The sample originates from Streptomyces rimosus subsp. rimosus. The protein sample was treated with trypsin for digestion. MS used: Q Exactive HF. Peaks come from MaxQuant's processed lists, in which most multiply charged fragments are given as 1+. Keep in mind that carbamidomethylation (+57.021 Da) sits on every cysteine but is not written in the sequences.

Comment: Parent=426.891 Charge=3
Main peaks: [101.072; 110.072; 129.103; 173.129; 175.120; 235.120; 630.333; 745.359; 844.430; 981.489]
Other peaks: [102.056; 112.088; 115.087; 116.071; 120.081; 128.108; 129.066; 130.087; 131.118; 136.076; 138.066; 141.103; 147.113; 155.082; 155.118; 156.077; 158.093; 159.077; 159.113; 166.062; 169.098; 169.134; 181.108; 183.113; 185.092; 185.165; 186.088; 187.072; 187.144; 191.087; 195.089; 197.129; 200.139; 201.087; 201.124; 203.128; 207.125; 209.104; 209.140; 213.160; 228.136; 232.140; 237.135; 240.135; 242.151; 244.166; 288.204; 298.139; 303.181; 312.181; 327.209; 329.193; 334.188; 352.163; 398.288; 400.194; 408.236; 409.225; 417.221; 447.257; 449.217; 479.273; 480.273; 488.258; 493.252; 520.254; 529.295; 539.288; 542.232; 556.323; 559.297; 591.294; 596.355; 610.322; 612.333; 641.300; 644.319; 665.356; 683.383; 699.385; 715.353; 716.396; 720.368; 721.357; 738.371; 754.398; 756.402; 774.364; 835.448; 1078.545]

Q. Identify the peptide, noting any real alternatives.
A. TVPHVDAAANAGR
Confidence: 0.99

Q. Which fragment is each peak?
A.
- y1 +R, 175.120
- y2 +G, 232.140
- y3 +A, 303.181
- y4 +N, 417.221
- y5 +A, 488.258
- y6 +A, 559.297
- y7 +A, 630.333
- y8 +D, 745.359
- y9 +V, 844.430
- y10 +H, 981.489
- y11 +P, 1078.545
- b2 +TV, 201.124
- b7, 720.368
- y1-NH3, 158.093
- y4-NH3, 400.194
- b2-H2O, 183.113
- a2, 173.129
- AG-CO internal, 101.072
- AG internal, 129.066
- DA-CO internal, 159.077
- VP-CO internal, 169.134
- AN internal, 186.088
- DA internal, 187.072
- VP internal, 197.129
- PH-CO internal, 207.125
- HV-CO internal, 209.140
- PH internal, 235.120
- HV internal, 237.135
- VPH internal, 334.188
- HVD internal, 352.163
- PHVD internal, 449.217
- PHVDA internal, 520.254
- PHVDAA internal, 591.294
- imm. H, 110.072
- imm. R-NH3, 112.088

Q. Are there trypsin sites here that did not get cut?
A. None present.

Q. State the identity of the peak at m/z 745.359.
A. The signal at m/z 745.359 is annotated y8: the last 8 residues (DAAANAGR), charge 1+.